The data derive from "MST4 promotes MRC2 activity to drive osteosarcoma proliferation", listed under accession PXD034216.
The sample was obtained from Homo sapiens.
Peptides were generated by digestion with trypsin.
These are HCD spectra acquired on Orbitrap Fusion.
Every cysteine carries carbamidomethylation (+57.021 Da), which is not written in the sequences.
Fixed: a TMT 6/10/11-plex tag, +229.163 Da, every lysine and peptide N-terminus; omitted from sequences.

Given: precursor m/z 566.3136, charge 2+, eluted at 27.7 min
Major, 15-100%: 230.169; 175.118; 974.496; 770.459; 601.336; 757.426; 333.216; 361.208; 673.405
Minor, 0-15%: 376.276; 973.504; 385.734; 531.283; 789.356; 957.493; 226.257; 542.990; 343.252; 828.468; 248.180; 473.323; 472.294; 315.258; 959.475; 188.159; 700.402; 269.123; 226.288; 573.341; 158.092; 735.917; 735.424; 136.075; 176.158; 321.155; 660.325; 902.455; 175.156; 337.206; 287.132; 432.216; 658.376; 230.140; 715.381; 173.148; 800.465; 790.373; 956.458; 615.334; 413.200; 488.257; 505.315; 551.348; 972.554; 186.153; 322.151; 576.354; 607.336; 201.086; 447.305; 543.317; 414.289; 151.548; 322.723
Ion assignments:
158.092  y(1)-NH3+
175.118  y(1)+
230.169  tag ion
287.132  y(2)-NH3+
315.258  a(1)+
322.151  y(6)-NH3++
343.252  b(1)+
432.216  y(4)+
472.294  b(2)+
531.283  y(5)+
573.341  a(3)+
601.336  b(3)+
660.325  y(6)+
700.402  b(4)+
757.426  b(5)+
789.356  y(7)+
800.465  a(6)+
828.468  b(6)+
957.493  b(7)+
Hits:
  LEEVGAER, probability 99%
Modifications: only the fixed ones; Monoisotopic mass: 1130.6134 Da; Precursor error: -0.7 ppm; Share of listed intensity explained: 47%; Bond coverage: 7 of 7; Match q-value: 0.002; Protein match: Breast cancer metastasis-suppressor 1 (BRMS1, Q9HCU9); Taxon: Homo sapiens; Observed mass: 1130.613 Da